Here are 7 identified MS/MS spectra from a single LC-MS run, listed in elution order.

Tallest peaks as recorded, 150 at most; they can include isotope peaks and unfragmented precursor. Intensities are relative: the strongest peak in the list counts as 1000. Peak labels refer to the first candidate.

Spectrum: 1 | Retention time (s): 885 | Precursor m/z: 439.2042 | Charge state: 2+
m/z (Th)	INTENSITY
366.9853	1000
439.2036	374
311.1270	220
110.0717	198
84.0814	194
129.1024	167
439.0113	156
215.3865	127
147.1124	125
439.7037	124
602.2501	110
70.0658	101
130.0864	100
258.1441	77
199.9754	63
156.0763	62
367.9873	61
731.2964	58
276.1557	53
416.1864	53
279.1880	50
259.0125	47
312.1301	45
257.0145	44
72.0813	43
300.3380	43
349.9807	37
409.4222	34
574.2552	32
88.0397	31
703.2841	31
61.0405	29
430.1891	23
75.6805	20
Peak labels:
147.1124  y1 +K
276.1557  y2 +E
416.1864  b4
602.2501  b6 +GE
731.2964  b7 +E
129.1024  y1-H2O
130.0864  y1-NH3
258.1441  y2-H2O
574.2552  a6
439.2036  precursor^2
84.0814  immonium K-NH3
88.0397  immonium D
439.7037  precursor^2+i
Best match: SRGDGEEK
Match probability: 90%
Error: +0.1 ppm

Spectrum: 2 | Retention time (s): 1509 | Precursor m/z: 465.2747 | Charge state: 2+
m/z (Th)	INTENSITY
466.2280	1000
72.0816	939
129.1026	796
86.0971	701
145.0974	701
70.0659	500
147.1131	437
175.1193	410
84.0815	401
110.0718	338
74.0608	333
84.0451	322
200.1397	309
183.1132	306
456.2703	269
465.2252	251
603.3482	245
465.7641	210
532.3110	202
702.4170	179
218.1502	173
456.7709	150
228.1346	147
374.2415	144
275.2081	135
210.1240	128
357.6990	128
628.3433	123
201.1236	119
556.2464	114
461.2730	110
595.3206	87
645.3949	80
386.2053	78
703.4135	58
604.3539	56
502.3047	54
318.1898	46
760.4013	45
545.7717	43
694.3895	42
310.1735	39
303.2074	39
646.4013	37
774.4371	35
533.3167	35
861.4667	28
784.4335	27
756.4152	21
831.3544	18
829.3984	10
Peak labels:
147.1131  y1 +K
218.1502  y2 +A
374.2415  y4 +GV
502.3047  y5 +Q
603.3482  y6 +T
702.4170  y7 +V
228.1346  b2 +QV
129.1026  y1-H2O
201.1236  y2-NH3
210.1240  b2-H2O
310.1735  b3-NH3
595.3206  b6-H2O
694.3895  b7-H2O
200.1397  a2
456.2703  precursor-H2O^2
386.2053  VTQG internal
72.0816  immonium V
74.0608  immonium T
84.0451  immonium Q-NH3
84.0815  immonium K-NH3
456.7709  precursor-H2O^2+i
604.3539  y6+i
Best match: QVVTQGVAK
Match probability: 99%
Error: +0.7 ppm | Protein: YEATS domain-containing protein 2 (Yeats2, Q3TUF7)
Further peaks fit a co-eluting peptide: TAMDNSEIAGEKK [z=3] - y2 275.2081, y4 461.2730, y5 532.3110, y6 645.3949, y7 774.4371, y8 861.4667

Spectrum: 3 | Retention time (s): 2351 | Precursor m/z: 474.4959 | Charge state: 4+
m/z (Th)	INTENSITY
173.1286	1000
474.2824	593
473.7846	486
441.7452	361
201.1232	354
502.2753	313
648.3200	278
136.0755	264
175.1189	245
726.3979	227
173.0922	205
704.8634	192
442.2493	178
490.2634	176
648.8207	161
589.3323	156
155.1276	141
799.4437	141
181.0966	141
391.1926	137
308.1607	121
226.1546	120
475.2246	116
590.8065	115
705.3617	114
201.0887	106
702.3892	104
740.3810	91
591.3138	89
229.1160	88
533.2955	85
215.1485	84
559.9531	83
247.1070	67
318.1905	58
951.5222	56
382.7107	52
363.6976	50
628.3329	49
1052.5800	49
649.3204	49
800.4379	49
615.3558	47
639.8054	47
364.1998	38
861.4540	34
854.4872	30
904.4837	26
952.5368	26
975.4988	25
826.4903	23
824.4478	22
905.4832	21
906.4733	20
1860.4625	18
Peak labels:
175.1189  y1 +R
391.1926  y3 +SE
490.2634  y4 +V
589.3323  y5 +V
726.3979  y6 +H
363.6976  y6^2
854.4872  y7 +K
951.5222  y8 +P
533.2955  y9^2 +N
590.8065  y10^2 +D
648.3200  y11^2 +D
704.8634  y12^2 +L
740.3810  y13^2 +A
201.1232  b2 +SL
639.8054  y11-NH3^2
173.1286  a2
226.1546  PK internal
229.1160  LD internal
364.1998  y6^2+i
591.3138  y10^2+i
648.8207  y11^2+i
649.3204  y11^2+2i
705.3617  y12^2+i
Best match: SLQSALDDNPKHVVSER
Match probability: 99%
Error: +0.0 ppm | Protein: Serine/threonine-protein kinase VRK3 (Vrk3, Q8K3G5)

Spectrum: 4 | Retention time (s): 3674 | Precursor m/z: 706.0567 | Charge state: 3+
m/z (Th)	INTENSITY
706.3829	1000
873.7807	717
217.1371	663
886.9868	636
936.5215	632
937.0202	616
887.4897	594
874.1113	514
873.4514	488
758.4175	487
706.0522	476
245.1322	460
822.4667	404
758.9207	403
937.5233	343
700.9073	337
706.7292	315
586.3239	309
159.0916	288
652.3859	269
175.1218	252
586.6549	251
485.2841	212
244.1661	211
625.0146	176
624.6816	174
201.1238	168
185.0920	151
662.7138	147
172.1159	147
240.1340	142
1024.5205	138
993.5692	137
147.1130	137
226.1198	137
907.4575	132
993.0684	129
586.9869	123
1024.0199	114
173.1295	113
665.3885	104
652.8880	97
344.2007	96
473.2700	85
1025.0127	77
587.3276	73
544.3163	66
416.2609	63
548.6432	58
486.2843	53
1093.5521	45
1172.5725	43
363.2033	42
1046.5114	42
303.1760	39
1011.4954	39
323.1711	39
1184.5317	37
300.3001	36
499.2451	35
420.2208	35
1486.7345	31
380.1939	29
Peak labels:
175.1218  y1 +R
665.3885  y11^2
700.9073  y12^2 +A
758.4175  y13^2 +D
822.4667  y14^2 +K
886.9868  y15^2 +E
936.5215  y16^2 +V
624.6816  y16^3
993.0684  y17^2 +L
245.1322  b2 +ML
344.2007  b3 +V
217.1371  a2
173.1295  SL-CO internal
201.1238  SL internal
625.0146  y16^3+i
758.9207  y13^2+i
887.4897  y15^2+i
937.0202  y16^2+i
937.5233  y16^2+2i
993.5692  y17^2+i
Best match: MLVEKDASLERPIQFALR
Match probability: 90%
Error: -1.3 ppm | Protein: Periphilin-1 C-terminal domain-containing protein (Pphln1-ps1, Q9CZ70)

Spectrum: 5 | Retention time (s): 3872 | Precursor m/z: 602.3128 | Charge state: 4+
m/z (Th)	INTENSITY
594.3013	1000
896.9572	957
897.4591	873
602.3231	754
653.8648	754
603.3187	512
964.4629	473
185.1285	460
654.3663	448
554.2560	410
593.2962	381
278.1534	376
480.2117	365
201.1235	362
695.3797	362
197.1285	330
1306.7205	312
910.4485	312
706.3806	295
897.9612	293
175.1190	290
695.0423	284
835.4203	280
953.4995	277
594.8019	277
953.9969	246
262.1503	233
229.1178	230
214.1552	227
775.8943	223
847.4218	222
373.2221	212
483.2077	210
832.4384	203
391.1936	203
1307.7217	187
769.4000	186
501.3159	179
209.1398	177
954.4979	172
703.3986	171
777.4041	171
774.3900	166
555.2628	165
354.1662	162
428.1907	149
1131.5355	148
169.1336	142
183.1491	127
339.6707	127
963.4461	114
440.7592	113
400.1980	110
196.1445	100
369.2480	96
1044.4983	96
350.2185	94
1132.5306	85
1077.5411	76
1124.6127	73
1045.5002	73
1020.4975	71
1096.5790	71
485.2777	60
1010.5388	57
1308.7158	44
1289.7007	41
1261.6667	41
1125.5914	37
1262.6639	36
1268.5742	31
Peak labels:
175.1190  y1 +R
262.1503  y2 +S
391.1936  y3 +E
554.2560  y4 +Y
1044.4983  y8
1131.5355  y9 +S
185.1285  b2 +AL
369.2480  b4 +LA
555.2628  y4+i
1045.5002  y8+i
1132.5306  y9+i
Best match: ALLALAKVDENHSEFTLYESR
Match probability: 90%
Error: -0.2 ppm | Protein: AT-rich interactive domain-containing protein 1A (Arid1a, A2BH40)

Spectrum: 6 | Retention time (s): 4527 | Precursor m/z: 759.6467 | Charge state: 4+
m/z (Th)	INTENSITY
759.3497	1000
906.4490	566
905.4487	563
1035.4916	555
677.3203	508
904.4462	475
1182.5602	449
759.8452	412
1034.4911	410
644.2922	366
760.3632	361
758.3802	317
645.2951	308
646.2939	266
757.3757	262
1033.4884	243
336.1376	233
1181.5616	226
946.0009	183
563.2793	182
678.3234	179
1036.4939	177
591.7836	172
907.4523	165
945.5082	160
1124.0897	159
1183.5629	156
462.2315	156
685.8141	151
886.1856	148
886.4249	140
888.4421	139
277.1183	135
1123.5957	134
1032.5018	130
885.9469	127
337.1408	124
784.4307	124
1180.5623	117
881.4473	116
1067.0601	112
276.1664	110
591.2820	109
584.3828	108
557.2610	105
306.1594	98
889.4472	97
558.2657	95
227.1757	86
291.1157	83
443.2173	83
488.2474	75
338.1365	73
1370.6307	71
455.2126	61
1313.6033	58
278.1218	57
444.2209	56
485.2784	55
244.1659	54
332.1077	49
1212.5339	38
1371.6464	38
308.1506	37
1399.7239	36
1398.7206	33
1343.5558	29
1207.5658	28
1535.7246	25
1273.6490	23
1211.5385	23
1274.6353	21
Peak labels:
276.1664  y2 +TR
462.2315  y4 +GE
563.2793  y5 +T
677.3203  y6 +N
904.4462  y8 +NI
1033.4884  y9 +E
1274.6353  y11 +QL
227.1757  b2 +LL
1398.7206  b12
945.5082  b16^2
1123.5957  b19^2 +LEN
444.2209  y4-H2O
886.4249  y8-H2O
1181.5616  b10-NH3
591.2820  b10-NH3^2
332.1077  SED internal
678.3234  y6+i
1124.0897  b19^2+i
1399.7239  b12+i
Best match: LLSEDVKSYYTVHLLQLENINTGETR
Match probability: 90%
Error: -1.1 ppm | Protein: Tyrosine-protein phosphatase non-receptor type 2 (Ptpn2, Q06180)

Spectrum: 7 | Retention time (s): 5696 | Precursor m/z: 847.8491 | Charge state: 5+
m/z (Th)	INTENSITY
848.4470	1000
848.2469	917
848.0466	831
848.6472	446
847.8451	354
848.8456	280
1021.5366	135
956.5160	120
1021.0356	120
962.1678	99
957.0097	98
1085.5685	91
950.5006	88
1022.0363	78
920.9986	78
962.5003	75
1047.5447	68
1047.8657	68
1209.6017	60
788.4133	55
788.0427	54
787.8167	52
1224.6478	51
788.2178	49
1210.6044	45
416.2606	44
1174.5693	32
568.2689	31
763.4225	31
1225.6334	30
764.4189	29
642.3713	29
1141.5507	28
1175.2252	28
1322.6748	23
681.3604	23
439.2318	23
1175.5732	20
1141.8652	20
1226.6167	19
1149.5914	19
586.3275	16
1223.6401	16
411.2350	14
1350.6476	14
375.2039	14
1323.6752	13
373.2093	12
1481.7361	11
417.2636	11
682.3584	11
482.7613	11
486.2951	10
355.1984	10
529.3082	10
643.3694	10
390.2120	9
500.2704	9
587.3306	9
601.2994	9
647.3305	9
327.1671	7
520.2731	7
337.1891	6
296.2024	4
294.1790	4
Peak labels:
416.2606  y3 +QLR
642.3713  y10^2
763.4225  y12^2 +LE
920.9986  y15^2 +SDL
956.5160  y16^2 +A
1021.0356  y17^2 +E
1047.5447  y26^3
439.2318  b4
568.2689  b5 +E
681.3604  b6 +L
1224.6478  b11
482.7613  b9-H2O^2
411.2350  a4
847.8451  precursor^5
500.2704  LEKE internal
417.2636  y3+i
682.3584  b6+i
848.0466  precursor^5+i
848.2469  precursor^5+2i
848.4470  precursor^5+3i
957.0097  y16^2+i
1021.5366  y17^2+i
1022.0363  y17^2+2i
Best match: LSTHELTSLLEKELEQSQKEASDLLEQNRLLQDQLR
Match probability: 90%
Error: +0.2 ppm

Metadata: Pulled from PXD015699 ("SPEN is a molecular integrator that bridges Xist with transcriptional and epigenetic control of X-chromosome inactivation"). Species sampled: Mus musculus. The peptides result from digestion with trypsin. The peptide ions were fragmented by HCD; the mass spectrometer was Q Exactive HF-X.